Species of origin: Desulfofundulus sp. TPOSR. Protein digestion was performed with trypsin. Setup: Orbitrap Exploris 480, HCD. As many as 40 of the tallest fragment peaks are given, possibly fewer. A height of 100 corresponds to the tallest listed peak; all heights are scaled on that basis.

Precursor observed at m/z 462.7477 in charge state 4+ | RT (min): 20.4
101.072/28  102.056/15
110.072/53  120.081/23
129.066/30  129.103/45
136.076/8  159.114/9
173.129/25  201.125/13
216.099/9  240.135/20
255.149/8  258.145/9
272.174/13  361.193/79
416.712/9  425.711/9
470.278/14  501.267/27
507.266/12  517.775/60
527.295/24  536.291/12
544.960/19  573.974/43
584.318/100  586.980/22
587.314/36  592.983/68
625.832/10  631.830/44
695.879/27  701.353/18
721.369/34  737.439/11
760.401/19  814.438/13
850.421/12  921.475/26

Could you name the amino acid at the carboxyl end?
R = arginine.

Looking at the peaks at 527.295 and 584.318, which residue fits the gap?
Gap 57.023: glycine (G), residue mass 57.021.

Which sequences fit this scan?
AGSLEKDLLAEHGGPTPR
Certainty: confident, 99%

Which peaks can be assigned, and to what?
272.174 -> y_2, 470.278 -> y_4, 527.295 -> y_5, 584.318 -> y_6, 721.369 -> y_7, 361.193 -> y_7(2+), 850.421 -> y_8, 425.711 -> y_8(2+), 517.775 -> y_10(2+), 631.830 -> y_12(2+), 695.879 -> y_13(2+), 760.401 -> y_14(2+), 507.266 -> y_14(3+), 544.960 -> y_15(3+), 573.974 -> y_16(3+), 592.983 -> y_17(3+), 129.066 -> b_2, 216.099 -> b_3, 701.353 -> b_7, 814.438 -> b_8, 255.149 -> y_2-NH3, 416.712 -> y_8-H2O(2+), 101.072 -> a_2, 173.129 -> int. SL-CO, 201.125 -> int. SL, 240.135 -> int. EK-H2O, 258.145 -> int. EK, 102.056 -> immonium E, 110.072 -> immonium H

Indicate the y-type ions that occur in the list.
y2, y4, y5, y6, y7, y8, y10, y12, y13, y14, y15, y16 and y17.